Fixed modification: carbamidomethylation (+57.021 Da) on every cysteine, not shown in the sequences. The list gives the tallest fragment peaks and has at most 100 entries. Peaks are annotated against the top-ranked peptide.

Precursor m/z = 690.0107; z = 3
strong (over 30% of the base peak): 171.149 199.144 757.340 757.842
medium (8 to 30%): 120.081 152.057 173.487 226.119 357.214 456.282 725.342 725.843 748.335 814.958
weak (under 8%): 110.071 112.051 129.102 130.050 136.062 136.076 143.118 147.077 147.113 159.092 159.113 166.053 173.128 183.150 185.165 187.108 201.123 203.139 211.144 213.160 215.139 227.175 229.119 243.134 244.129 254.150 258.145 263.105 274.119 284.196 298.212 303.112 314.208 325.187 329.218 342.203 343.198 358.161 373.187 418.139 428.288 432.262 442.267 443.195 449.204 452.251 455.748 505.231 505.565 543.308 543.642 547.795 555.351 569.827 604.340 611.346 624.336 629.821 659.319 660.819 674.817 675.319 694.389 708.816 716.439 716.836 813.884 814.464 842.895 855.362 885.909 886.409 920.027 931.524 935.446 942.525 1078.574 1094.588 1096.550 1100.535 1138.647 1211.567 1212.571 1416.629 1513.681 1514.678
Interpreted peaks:
m/z 757.842: y13++ M+1
m/z 757.340: y13++
m/z 171.149: a2
m/z 199.144: b2
m/z 725.843: y13-CH4SO++ M+1
m/z 725.342: y13-CH4SO++
m/z 357.214: DLK internal
m/z 748.335: y13-H2O++
m/z 226.119: VSG-H2O internal
m/z 708.816: y12++
m/z 244.129: VSG internal
m/z 886.409: y16++ M+1
m/z 303.112: y2
m/z 298.212: b3
m/z 1514.678: y13 M+1
m/z 418.139: y3
m/z 659.319: y5
m/z 885.909: y16++
m/z 1416.629: y12
m/z 1513.681: y13
m/z 258.145: SGL internal
m/z 159.092: imm W
m/z 343.198: VVSG internal
m/z 935.446: y17++
m/z 555.351: b6
m/z 442.267: b5
m/z 813.884: y14++
m/z 166.053: y1
m/z 443.195: y7-NH3++
m/z 110.071: imm H
Proposed sequence: VVVSGLPPSGSWQDLKDHM[Oxidation], 98%
Modified residues: oxidation on M19
Chemical formula: C91H142N24O29S
Monoisotopic mass: 2067.0095 Da
Intensity explained: 59%
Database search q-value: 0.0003
Neutral mass: 2067.010 Da

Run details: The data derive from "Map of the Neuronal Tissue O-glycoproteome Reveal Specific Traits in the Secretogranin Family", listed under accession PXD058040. This sample is of Homo sapiens origin. Recorded for this sample: strain: SH-SY5Y; material: conditioned culture medium (secretome); genotype: wild type; medium: serum-free RPMI. The digesting enzyme was trypsin. Spectra were acquired by HCD fragmentation; the instrument was Orbitrap Fusion.